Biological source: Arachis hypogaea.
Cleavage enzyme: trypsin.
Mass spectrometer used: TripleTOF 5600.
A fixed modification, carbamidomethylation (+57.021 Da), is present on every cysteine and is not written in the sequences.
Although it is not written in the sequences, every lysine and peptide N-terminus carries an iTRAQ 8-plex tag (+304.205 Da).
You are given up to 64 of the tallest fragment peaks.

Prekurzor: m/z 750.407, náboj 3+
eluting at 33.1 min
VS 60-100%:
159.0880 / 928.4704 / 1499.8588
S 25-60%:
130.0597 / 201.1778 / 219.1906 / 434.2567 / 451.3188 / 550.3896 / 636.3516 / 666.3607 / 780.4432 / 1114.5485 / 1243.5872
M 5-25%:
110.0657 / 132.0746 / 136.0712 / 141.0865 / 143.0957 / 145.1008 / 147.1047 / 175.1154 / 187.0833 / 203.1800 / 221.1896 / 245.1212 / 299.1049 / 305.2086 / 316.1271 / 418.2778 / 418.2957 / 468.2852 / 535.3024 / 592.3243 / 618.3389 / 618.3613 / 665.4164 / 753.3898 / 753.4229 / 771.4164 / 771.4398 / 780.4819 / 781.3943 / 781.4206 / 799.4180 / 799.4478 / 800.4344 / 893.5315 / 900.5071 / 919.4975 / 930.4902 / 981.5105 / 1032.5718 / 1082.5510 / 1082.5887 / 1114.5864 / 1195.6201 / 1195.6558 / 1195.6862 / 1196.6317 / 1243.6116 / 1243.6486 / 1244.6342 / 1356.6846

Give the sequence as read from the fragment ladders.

The precursor ion at m/z 750.407 carries charge 3+, so its neutral mass is 2248.199 Da.

Series: y; read from: C-terminus; start: water plus a proton (19.018):
y1 451.3188: +432.3010 = K(+304.21)
y2 550.3896: +99.0708 = V
y3 665.4164: +115.0268 = D
y4 780.4432: +115.0268 = perhaps D
y5 893.5315: +113.0883 = L/I
Mass difference, last y ion to MH+: 1355.67 = an unresolved gap

b ions, from the N-terminus, starting at a proton (1.007):
b1 434.2567: +433.2494 = E with the terminal +304.21
b2 535.3024: +101.0457 = T
b3 636.3516: +101.0492 = T
b4 799.4180: +163.0664 = Y
b5 928.4704: +129.0524 = E
b6 1114.5485: +186.0781 = W
b7 1243.5872: +129.0387 = E
b8 1356.6846: +113.0974 = L/I

Partial sequence: ETTYEWELL[gap 115.0268]DVK. Mass does not tell L from I, so L stands for either.

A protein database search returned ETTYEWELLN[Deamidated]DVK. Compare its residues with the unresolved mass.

N[Deamidated] weighs 115.027, for the gap of 115.0268.
Total: 2248.172 Da calculated, 2248.199 Da from the precursor.

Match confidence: 0.99
Labelled peaks: {"b1": 434.2567, "y1": 451.3188, "b2": 535.3024, "y2": 550.3896, "b3-18": 618.3389, "b3": 636.3516, "y3": 665.4164, "y4": 780.4432, "b4-18": 781.3943, "b4": 799.4180, "y5": 893.5315, "b5": 928.4704, "b6": 1114.5485, "b7": 1243.5872, "b8": 1356.6846}